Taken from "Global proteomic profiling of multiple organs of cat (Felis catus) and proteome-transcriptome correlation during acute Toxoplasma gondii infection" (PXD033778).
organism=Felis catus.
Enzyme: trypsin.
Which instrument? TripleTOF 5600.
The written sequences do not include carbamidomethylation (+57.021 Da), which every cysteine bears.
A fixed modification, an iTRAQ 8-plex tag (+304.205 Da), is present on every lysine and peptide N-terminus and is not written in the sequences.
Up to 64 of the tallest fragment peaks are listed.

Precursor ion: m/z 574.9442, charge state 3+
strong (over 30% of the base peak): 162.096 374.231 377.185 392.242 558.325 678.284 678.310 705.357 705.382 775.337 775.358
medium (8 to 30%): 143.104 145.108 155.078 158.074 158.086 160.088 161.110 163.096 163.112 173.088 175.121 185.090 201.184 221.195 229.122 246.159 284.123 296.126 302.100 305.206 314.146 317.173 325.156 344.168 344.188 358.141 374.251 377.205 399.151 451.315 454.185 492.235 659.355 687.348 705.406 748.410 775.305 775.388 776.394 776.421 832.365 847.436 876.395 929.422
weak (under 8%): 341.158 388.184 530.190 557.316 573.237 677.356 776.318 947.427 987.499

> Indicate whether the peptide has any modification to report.
Negative.

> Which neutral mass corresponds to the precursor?
1721.811 Da, calculated as (m/z − 1.00728) × 3.

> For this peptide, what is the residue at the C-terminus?
R, arginine.

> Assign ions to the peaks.
y1 175.12, y2 246.16, internal-PGE 284.12, internal-GED 302.10, y3 377.21, y7²⁺ 388.18, b1 392.24, internal-PGED 399.15, y4 492.24, b3-H2O 558.33, y6 678.28, b4-H2O 687.35, b4 705.38, y7 775.34, b5 776.42, b6 847.44, y8 876.40, y9-H2O 929.42, y9 947.43

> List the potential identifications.
SPSEAATPGEDMAR, probability 99%

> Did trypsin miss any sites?
Count: 0.